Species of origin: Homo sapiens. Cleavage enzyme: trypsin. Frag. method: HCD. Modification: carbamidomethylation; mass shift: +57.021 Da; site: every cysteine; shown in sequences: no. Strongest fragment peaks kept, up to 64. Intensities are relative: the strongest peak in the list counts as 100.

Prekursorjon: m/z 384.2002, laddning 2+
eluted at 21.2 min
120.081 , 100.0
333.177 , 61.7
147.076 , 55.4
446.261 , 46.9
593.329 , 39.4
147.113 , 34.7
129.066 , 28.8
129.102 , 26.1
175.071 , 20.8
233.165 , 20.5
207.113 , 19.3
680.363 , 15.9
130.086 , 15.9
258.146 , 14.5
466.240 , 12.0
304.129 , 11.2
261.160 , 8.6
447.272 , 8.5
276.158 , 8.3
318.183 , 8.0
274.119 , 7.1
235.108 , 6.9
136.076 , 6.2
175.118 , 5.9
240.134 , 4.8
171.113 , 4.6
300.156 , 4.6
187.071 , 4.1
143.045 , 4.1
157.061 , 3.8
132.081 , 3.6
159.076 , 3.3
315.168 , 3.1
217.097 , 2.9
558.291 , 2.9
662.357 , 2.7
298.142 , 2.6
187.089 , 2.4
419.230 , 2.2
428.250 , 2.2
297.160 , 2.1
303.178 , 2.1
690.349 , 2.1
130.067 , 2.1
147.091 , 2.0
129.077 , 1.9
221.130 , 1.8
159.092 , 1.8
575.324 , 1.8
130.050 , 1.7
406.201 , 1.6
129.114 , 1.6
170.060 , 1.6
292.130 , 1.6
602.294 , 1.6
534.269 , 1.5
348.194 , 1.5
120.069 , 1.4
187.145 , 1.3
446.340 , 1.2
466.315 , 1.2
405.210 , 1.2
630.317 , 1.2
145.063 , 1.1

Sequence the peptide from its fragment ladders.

The precursor appears at m/z 384.2002 with charge 2+; its neutral mass is 766.386 Da.

In the y series, reading runs from the C-terminus and begins at water plus a proton (19.018):
y1 147.113: +128.095 = K
y2 276.158: +129.045 = E
y3 333.177: +57.019 = G
y4 446.261: +113.084 = L/I
y5 593.329: +147.068 = F
y6 680.363: +87.034 = S
Mass difference, last y ion to MH+: 87.03 = S

Match: SSFLGEK, calculated mass 766.386 Da. Caveat: nothing in these steps tells L from I.

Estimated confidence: near certain, 99%
Peaks accounted for:
ion	m/z
imm(F)	120.08
y1-H2O	129.10
y1-NH3	130.09
a2	147.08
y1	147.11
b2-H2O	157.06
int GE-CO	159.08
int LG	171.11
b2	175.07
int GE	187.07
int SF-CO	207.11
int SF-H2O	217.10
int FL-CO	233.17
int SF	235.11
y2-H2O	258.15
int FL	261.16
y2	276.16
int LGE	300.16
b3-H2O	304.13
y3-H2O	315.17
int FLG	318.18
y3	333.18
int SFL	348.19
int SFLG	405.21
y4-H2O	428.25
y4	446.26
y5-H2O	575.32
y5	593.33
y6-H2O	662.36
y6	680.36